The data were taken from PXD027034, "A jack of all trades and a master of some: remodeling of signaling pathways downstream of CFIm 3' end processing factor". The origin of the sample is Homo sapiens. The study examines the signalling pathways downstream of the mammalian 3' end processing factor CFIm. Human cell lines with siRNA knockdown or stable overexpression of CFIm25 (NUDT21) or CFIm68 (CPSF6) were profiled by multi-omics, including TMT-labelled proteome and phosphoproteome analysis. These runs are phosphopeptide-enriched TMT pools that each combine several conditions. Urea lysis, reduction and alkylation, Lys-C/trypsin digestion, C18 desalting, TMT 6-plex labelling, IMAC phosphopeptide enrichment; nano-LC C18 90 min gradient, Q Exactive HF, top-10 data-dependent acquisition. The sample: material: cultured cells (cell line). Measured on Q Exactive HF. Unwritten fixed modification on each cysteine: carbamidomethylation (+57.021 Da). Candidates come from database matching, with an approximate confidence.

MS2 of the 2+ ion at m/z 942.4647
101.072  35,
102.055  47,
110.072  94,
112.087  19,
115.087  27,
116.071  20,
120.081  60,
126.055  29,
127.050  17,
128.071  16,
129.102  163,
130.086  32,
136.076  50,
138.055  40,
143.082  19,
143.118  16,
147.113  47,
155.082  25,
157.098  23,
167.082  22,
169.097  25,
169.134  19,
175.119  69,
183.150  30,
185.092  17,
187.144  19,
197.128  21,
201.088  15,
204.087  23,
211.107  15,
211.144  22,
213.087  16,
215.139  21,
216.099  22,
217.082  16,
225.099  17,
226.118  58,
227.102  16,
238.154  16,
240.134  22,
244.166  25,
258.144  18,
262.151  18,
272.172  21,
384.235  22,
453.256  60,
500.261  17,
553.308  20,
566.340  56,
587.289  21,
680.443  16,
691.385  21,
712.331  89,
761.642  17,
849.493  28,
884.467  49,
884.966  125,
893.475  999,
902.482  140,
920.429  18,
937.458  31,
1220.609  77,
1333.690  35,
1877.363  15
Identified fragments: no assignments
Proposed peptide: not identified